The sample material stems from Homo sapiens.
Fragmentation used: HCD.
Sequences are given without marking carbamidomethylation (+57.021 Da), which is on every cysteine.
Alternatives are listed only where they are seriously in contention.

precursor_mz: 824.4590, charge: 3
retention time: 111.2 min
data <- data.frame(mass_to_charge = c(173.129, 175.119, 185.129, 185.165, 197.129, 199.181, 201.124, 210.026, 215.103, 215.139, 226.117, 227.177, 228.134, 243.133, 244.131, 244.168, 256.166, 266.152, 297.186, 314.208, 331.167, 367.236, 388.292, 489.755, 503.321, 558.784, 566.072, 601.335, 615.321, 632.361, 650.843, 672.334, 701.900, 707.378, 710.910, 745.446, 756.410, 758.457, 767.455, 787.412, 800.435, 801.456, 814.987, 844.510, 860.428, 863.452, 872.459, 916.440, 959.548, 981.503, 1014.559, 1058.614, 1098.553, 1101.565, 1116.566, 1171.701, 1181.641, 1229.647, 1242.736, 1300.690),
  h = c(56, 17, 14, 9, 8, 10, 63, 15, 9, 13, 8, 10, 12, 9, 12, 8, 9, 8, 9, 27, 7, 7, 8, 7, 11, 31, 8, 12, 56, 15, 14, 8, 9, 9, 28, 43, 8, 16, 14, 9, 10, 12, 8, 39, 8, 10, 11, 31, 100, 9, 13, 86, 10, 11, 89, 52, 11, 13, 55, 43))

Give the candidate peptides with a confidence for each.
* SILMKDLADELALVDVIEDKLK	99%

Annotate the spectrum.
173.129,a2
185.129,internal LA
199.181,internal IL-28
201.124,b2
215.103,internal VD
215.139,internal EL-28
227.177,internal IL
243.133,internal EL
244.131,internal KD
314.208,b3
388.292,y3
503.321,y4
558.784,b10^2
615.321,b11^2
632.361,y5
650.843,b12^2
707.378,b13^2
745.446,y6
800.435,y14^2
801.456,b7
844.510,y7
959.548,y8
1058.614,y9
1098.553,b10-18
1116.566,b10
1171.701,y10
1229.647,b11
1242.736,y11
1300.690,b12